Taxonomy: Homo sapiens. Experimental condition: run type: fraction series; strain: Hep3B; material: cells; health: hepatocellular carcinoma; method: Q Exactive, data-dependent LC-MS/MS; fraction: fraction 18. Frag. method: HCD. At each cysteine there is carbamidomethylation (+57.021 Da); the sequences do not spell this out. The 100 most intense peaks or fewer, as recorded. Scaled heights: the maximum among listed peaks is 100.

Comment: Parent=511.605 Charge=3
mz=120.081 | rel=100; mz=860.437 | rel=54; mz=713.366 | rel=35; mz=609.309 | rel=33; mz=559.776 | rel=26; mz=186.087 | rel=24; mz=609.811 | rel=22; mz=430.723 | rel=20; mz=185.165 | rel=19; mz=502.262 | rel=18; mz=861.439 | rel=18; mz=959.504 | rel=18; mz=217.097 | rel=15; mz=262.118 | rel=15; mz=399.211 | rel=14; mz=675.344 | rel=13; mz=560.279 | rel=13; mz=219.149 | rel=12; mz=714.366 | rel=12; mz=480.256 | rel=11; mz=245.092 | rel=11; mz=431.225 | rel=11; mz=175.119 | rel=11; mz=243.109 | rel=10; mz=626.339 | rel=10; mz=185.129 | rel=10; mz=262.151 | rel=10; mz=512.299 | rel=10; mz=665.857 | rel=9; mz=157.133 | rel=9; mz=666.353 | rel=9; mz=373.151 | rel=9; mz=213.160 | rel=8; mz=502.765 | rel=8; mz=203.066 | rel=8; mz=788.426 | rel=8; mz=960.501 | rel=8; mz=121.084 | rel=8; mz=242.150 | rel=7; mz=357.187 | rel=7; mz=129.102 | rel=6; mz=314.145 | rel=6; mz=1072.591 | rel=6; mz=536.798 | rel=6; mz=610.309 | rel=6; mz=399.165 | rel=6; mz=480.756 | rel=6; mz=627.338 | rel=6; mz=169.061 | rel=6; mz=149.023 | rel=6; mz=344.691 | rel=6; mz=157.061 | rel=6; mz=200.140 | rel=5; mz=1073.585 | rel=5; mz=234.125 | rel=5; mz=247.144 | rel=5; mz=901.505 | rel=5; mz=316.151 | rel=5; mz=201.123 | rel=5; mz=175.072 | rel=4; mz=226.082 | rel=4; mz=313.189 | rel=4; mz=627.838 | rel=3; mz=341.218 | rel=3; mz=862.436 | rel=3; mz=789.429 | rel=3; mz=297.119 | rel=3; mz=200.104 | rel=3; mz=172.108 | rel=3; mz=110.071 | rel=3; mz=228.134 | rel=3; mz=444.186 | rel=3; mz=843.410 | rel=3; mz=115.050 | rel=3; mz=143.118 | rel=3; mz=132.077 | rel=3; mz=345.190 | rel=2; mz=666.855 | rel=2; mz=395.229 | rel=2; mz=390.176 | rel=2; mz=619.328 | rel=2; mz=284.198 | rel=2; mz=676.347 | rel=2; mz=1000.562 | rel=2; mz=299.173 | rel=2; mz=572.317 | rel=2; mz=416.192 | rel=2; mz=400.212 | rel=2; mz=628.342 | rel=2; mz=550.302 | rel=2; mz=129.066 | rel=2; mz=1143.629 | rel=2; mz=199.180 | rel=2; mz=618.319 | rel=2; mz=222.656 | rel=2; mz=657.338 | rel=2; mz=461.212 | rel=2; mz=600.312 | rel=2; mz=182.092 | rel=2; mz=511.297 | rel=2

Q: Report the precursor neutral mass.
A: 1531.793 Da, from (m/z − 1.00728) × 3.

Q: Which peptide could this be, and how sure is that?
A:
1. FNQALVFSNLHSR: 0.99

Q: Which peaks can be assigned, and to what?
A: 175.12 y1 | 262.15 y2 | 399.21 y3 | 626.34 y5 | 713.37 y6 | 357.19 y6(2+) | 860.44 y7 | 430.72 y7(2+) | 959.50 y8 | 480.26 y8(2+) | 1072.59 y9 | 536.80 y9(2+) | 1143.63 y10 | 572.32 y10(2+) | 262.12 b2 | 390.18 b3 | 461.21 b4 | 609.31 y5-NH3 | 843.41 y7-NH3 | 245.09 b2-NH3 | 373.15 b3-NH3 | 444.19 b4-NH3 | 234.13 a2 | 157.13 internal AL-CO | 172.11 internal QA-CO | 185.13 internal AL | 185.17 internal LV-CO | 200.10 internal QA | 200.14 internal NL-CO | 213.16 internal LV | 219.15 internal VF-CO | 228.13 internal NL | 243.11 internal NQ | 247.14 internal VF | 284.20 internal ALV | 313.19 internal QAL | 314.15 internal NQA | 110.07 immonium H | 120.08 immonium F | 121.08 immonium F M+1 | 400.21 y3 M+1 | 431.23 y7(2+) M+1 | 480.76 y8(2+) M+1 | 610.31 y5-NH3 M+1 | 627.34 y5 M+1 | 628.34 y5 M+2 | 714.37 y6 M+1 | 861.44 y7 M+1 | 862.44 y7 M+2 | 960.50 y8 M+1 | 1073.59 y9 M+1

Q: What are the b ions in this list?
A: b2, b3 and b4.